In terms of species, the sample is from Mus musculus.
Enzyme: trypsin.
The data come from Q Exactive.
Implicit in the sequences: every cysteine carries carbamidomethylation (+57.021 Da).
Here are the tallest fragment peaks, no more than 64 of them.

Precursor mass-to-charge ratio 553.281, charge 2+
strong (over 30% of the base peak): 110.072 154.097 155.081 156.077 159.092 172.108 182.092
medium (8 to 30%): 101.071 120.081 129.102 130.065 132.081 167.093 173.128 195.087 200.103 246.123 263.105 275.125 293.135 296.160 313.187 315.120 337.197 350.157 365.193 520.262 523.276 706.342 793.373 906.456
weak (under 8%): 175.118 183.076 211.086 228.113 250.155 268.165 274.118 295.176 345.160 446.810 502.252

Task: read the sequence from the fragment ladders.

The precursor sits at m/z 553.281 with charge 2+, so the neutral mass is 1104.547 Da.

Beginning at water plus a proton (19.018), read the y ions from the C-terminus:
y1 156.077: +137.059 = H
y2 293.135: +137.058 = H
y3 350.157: +57.022 = G
y5 520.262: +170.105 = possibly A + V, or G + L/I (order not shown)
y6 706.342: +186.080 = W
y7 793.373: +87.031 = S
y8 906.456: +113.083 = L/I
Last y ion to whole peptide (MH+): 199.10 = possibly A + Q (order not shown)

b series read N-terminus first; origin at a proton (1.007):
b2 200.103: +199.096 = possibly A + Q (order not shown)
b3 313.187: +113.084 = L/I

These steps get as far as <gap 199.096>LSW<gap 170.105>GHH, leaving the gaps open. Leu and Ile weigh the same, so both are written L.

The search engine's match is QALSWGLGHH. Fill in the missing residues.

- QA: calculated 199.096, observed 199.096
- GL: calculated 170.106, observed 170.105
Total: 1104.546 Da calculated, 1104.547 Da from the precursor.

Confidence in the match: 99%
Peak labels: 156.077 is y1, 293.135 is y2, 350.157 is y3, 520.262 is y5, 706.342 is y6, 793.373 is y7, 906.456 is y8, 200.103 is b2, 313.187 is b3, 275.125 is y2-H2O, 182.092 is b2-H2O, 183.076 is b2-NH3, 295.176 is b3-H2O, 296.160 is b3-NH3, 101.071 is a1, 172.108 is a2, 167.093 is GH-CO internal, 195.087 is GH internal, 246.123 is SW-CO internal, 274.118 is SW internal, 365.193 is GLGH internal, 110.072 is imm. H, 159.092 is imm. W